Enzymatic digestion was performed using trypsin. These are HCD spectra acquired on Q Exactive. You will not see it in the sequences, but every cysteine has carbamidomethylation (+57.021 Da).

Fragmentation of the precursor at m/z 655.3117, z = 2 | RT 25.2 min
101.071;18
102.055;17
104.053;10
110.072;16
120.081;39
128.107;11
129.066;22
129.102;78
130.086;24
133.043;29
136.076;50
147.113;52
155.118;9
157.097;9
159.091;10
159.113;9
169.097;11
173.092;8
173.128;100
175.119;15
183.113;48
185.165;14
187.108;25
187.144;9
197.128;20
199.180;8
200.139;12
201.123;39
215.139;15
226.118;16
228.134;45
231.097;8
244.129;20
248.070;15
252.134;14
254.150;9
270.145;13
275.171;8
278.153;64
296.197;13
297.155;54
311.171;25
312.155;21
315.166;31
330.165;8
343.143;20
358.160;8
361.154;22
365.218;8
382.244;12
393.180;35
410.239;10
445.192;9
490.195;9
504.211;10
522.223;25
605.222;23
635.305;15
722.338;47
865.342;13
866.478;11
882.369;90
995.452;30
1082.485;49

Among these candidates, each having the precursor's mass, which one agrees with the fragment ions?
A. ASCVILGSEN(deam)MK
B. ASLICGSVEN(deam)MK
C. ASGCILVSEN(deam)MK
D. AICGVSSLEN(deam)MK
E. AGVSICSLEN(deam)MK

Selected: E, AGVSICSLEN(deam)MK. Matches (b and y ions) = 4 for A, 4 for B, 4 for C, 6 for D and 12 for E.

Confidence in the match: high
Labelled peaks: 147.11 -> y1, 278.15 -> y2, 393.18 -> y3, 522.22 -> y4, 635.31 -> y5, 722.34 -> y6, 882.37 -> y7, 995.45 -> y8, 1082.49 -> y9, 129.07 -> b2, 228.13 -> b3, 315.17 -> b4, 129.10 -> y1-H2O, 130.09 -> y1-NH3, 504.21 -> y4-H2O, 865.34 -> y7-NH3, 297.16 -> b4-H2O, 410.24 -> b5-H2O, 101.07 -> a2, 200.14 -> a3, 157.10 -> GV internal, 159.11 -> VS-CO internal, 169.10 -> VS-H2O internal, 173.13 -> SI-CO internal, 183.11 -> SI-H2O internal, 187.11 -> VS internal, 201.12 -> SI internal, 226.12 -> GVS-H2O internal, 244.13 -> GVS internal, 248.07 -> CS internal, 312.16 -> SLE-H2O internal, 330.17 -> SLE internal, 343.14 -> SIC-H2O internal, 358.16 -> LEN(deam) internal, 361.15 -> SIC internal, 445.19 -> SLEN(deam) internal, 490.20 -> CSLE internal, 102.06 -> immonium E, 104.05 -> immonium M, 133.04 -> immonium C(cam)